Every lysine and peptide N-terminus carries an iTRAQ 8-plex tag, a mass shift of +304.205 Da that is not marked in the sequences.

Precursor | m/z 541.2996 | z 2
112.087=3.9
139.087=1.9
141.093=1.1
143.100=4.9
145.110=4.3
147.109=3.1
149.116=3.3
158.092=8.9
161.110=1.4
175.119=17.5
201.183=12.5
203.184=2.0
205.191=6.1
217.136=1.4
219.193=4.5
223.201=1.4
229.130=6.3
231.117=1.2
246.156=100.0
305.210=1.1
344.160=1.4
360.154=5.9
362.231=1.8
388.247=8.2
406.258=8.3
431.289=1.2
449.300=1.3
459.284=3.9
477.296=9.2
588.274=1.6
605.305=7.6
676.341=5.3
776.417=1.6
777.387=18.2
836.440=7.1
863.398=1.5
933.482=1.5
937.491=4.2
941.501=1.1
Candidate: TAPFDAR [probable]
Modified residues: only the fixed ones | Formula: C41[13C]7H76N13[15N]O14 | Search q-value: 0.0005 | Neutral mass: 1080.585 Da | Order not fixed by the main ion series: P3-D5
Fragment assignments:
112.087: Imm-R-NH3
158.092: y1-NH3
175.119: y1
229.130: y2-NH3
246.156: y2
305.210: tag ion
344.160: y3-NH3
360.154: internal PFD
406.258: b1
449.300: a2
459.284: b2-H2O
477.296: b2
588.274: y5-NH3
605.305: y5
676.341: y6
836.440: b5

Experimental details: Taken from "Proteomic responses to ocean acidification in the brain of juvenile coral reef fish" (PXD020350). The sample comes from Acanthochromis polyacanthus. The proteins had been digested by trypsin. Mass spectrometer: Q Exactive HF.